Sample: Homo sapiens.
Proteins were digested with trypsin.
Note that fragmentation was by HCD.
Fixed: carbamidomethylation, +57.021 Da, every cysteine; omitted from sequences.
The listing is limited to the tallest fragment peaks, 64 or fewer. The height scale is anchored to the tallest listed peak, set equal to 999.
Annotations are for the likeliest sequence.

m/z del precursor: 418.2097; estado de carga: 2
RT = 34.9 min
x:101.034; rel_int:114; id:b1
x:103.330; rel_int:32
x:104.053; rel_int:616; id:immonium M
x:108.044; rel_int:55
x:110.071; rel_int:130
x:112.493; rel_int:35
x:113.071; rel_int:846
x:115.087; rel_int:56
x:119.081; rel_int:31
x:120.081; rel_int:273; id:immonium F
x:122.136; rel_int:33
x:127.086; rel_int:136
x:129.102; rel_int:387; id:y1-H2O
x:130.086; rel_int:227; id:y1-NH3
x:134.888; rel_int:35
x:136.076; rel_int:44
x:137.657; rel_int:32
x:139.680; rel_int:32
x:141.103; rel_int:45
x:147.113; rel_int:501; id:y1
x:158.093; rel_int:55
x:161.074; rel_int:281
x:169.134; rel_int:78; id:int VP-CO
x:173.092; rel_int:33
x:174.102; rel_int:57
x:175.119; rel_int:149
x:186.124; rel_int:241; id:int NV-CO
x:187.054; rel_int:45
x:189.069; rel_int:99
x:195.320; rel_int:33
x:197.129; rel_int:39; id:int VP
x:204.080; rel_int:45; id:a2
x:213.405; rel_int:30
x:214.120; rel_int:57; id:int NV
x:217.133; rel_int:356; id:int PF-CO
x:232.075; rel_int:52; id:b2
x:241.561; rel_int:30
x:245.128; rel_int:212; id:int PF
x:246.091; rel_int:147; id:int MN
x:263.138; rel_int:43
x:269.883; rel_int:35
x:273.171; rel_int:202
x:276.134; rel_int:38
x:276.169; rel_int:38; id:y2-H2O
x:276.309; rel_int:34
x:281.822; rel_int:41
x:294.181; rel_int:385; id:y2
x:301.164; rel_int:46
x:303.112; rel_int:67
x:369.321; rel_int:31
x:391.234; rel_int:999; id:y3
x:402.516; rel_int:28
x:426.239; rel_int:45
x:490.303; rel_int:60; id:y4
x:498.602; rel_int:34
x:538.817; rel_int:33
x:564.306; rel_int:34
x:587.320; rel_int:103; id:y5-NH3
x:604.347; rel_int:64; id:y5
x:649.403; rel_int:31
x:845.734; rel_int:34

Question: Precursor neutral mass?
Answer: Neutral mass: 834.405 Da; formula: (m/z − 1.00728) × 2.

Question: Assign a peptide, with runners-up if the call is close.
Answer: [Carbamyl]-GMNVPFK
Estimated probability: 0.99
Runners-up: n/a

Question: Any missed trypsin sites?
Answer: None present.

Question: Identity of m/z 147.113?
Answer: Peak at m/z 147.113, assigned y1: the last residue (K), charge 1+.

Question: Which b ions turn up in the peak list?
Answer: b1 and b2.